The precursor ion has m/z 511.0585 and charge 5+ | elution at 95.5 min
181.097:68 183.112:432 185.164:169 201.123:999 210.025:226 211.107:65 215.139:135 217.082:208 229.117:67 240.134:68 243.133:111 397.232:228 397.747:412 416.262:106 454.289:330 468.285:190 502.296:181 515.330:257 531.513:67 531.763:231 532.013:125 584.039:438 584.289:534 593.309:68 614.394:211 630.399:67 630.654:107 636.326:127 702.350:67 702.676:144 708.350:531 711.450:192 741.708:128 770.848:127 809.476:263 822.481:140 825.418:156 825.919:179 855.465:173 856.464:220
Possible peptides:
- SLEVSEEKANQREEEYKNQIK | 0.90
PTMs: none; Molecular formula: C107H175N31O41; Calculated monoisotopic mass: 2550.2562 Da; Error: -0.0 ppm; Share of listed intensity explained: 35%; Bonds covered: 8 of 20; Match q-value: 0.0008; Order taken from the database: S1-L2, E3-V4, S5-E6, A9-E15, N18-K21
Peak labels: 502.296 [y4]; 630.399 [y5]; 397.232 [y6++]; 825.418 [y13++]; 593.309 [y14+++]; 636.326 [y15+++]; 708.350 [y17+++]; 201.123 [b2]; 183.112 [b2-H2O]; 825.919 [y13++ 13C]

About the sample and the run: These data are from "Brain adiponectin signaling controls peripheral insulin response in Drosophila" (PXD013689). Organism(s): Drosophila melanogaster. Enzymatic digestion was performed using trypsin. Which instrument? Q Exactive.